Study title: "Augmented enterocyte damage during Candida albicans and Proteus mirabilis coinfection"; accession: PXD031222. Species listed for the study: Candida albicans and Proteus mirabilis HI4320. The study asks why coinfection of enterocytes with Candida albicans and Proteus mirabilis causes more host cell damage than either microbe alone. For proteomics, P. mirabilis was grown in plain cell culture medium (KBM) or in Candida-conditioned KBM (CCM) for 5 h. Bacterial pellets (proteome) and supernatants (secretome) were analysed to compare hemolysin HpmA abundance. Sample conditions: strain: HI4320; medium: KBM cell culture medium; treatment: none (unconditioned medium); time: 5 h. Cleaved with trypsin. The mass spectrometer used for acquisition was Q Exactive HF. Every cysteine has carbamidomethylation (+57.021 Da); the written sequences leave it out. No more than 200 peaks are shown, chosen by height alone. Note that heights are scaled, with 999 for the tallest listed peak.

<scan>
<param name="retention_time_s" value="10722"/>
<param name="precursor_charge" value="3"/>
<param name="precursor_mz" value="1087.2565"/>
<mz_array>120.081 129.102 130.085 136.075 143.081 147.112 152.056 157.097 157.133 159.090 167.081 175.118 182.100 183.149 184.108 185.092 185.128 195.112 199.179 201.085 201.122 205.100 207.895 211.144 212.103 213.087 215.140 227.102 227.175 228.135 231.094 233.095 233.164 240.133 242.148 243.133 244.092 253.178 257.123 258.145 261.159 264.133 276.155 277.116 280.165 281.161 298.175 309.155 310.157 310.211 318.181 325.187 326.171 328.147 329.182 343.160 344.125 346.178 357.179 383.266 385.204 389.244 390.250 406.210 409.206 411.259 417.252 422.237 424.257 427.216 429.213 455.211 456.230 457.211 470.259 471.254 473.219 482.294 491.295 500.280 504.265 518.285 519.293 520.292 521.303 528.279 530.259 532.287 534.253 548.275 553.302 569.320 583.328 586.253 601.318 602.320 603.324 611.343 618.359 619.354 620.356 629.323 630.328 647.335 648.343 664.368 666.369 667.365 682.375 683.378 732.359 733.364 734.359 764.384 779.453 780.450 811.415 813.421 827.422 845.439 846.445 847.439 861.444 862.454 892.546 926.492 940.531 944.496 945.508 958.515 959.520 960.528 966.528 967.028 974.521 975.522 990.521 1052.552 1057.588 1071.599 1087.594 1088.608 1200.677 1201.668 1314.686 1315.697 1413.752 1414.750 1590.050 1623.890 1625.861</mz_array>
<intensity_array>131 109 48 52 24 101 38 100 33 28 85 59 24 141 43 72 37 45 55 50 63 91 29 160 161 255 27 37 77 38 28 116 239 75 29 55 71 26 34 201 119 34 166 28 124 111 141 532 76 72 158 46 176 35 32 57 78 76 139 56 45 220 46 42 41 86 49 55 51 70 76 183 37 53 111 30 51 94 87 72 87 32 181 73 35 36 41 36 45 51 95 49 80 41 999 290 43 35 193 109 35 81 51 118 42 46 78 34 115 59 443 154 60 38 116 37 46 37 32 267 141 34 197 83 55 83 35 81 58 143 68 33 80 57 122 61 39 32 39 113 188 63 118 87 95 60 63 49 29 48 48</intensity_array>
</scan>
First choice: FIGVTEPSIIAAEPPNPLVNELIIMPDIEK
Reliability: very strong
Mods: none; Elemental formula: C150H243N33O45S; Calculated mass: 3258.7462 Da; Precursor error: +0.5 ppm; Intensity explained: 59%; Bond coverage: 20 of 29; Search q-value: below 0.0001; Source protein: Pyrimidine/purine nucleotide 5'-monophosphate nucleosidase (PMI2297, B4F2E5); Location: 211-240; Organism: Proteus mirabilis; Order taken from the database: F1-I2, P7-I9, A11-E13, P14-N16, P17-L18, N20-E21
Peak annotations: 601.318 -> y5, 309.155 -> int PPN, 732.359 -> y6, 602.320 -> y5 M+1, 845.439 -> y7, 233.164 -> a2, 389.244 -> y3, 258.145 -> y2-H2O, 618.359 -> int PPNPLV, 455.211 -> int PDIE, 519.293 -> int PPNPL, 326.171 -> int PDI, 276.155 -> y2, 318.181 -> b3, 733.364 -> y6 M+1, 958.515 -> y8, 298.175 -> int PSI, 846.445 -> y7 M+1, 120.081 -> immonium F, 280.165 -> int PSI-H2O, 261.159 -> b2, 647.335 -> b6, 1071.599 -> y9, 470.259 -> int NELI, 129.102 -> y1-H2O, 147.112 -> y1, 1314.686 -> y11, 482.294 -> int PSIIA, 504.265 -> y4, 411.259 -> int PSII, 926.492 -> b9-H2O, 629.323 -> b6-H2O, 944.496 -> b9, 966.528 -> y17 2+, 344.125 -> int MPD, 310.157 -> int PPN M+1, 520.292 -> int PPNPL M+1, 310.211 -> int PLV, 500.280 -> b5-H2O, 427.216 -> int VTEP, 959.520 -> y8 M+1, 1413.752 -> y12, 1315.697 -> y11 M+1, 967.028 -> y17 2+ M+1, 343.160 -> int VNE, 422.237 -> int PNPL, 457.211 -> int IMPD, 630.328 -> b6-H2O M+1, 1414.750 -> y12 M+1, 417.252 -> b4, 1623.890 -> y14, 130.085 -> y1-NH3, 325.187 -> int NPL, 390.250 -> y3 M+1, 385.204 -> int IAAE, 603.324 -> y5 M+2, 648.343 -> b6 M+1, 406.210 -> int PPNP, 1057.588 -> b10, 813.421 -> b8-H2O, 521.303 -> int PNPLV, 328.147 -> int TEP, 940.531 -> y8-H2O, 960.528 -> y8 M+2, 827.422 -> y7-H2O, 518.285 -> b5, 471.254 -> y8-NH3 2+